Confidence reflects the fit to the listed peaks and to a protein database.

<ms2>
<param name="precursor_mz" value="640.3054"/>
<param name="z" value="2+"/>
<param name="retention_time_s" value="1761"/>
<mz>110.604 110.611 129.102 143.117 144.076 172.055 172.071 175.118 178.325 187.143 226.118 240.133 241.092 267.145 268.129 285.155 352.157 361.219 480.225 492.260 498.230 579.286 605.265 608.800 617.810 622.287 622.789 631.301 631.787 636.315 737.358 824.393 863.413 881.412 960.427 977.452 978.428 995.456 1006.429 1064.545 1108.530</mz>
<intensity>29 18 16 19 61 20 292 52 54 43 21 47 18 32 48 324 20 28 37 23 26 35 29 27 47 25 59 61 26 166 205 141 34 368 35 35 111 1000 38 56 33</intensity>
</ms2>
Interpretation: NGINGSTGSMSVR, probability 0.99
Mods: none; Mass error: -1.9 ppm; Share of listed intensity explained: 83%; Bonds covered: 11 of 12; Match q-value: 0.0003; Residues the ladder does not order: N1-G2
Fragment matches: y10 995.456; y9 881.412; b3 285.155; b2 172.071; y7 737.358; y6 636.315; y8 824.393; y10-NH3 978.428; a2 144.076; parent-H2O^2+ 631.301; y1 175.118; b3-NH3 268.129; b11 1006.429; y10-H2O 977.452; y5 579.286; y9-H2O 863.413; y11 1108.530; b3-H2O 267.145; y3 361.219; y10^2+ 498.230; parent-NH3^2+ 631.787; y4 492.260

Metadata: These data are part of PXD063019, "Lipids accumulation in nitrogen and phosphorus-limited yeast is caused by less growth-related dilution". The study covers Yarrowia lipolytica and Rhodotorula toruloides. Sample details: strain: IFO0880; material: cells; method: label-free data-dependent acquisition, Orbitrap Fusion Lumos. Cleaved with trypsin. The peptide ions were fragmented by HCD.